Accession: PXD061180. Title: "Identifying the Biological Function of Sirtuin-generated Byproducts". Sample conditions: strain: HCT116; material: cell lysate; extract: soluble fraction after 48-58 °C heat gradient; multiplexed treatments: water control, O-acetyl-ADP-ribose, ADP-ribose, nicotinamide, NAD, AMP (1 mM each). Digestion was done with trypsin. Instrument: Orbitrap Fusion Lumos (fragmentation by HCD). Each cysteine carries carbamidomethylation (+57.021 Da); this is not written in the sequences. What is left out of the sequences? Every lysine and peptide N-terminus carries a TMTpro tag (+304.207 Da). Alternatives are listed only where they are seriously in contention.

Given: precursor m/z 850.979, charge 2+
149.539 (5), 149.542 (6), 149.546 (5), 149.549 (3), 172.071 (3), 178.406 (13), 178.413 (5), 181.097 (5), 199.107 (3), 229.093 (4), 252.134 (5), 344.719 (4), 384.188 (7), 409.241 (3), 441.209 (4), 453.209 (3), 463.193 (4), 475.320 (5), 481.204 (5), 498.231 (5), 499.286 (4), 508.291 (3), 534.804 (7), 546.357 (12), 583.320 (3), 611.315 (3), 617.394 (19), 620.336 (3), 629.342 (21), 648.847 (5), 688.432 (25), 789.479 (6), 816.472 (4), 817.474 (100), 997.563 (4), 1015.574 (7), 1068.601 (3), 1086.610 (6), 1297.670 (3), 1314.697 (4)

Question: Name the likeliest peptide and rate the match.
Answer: GLAAAEPTANGGLALA (firm)

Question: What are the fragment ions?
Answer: b6 = 817.47, b5 = 688.43, b4 = 617.39, b3 = 546.36, b8 = 1015.57, int(PTAN) = 384.19, b9 = 1086.61, a6 = 789.48, b2 = 475.32, int(PT-H2O) = 181.10, int(PTANGG) = 498.23, b12 = 1314.70, int(NGG) = 229.09, int(PTANG) = 441.21, b8-H2O = 997.56, b12-NH3 = 1297.67, int(PT) = 199.11, b9-H2O = 1068.60, int(NG) = 172.07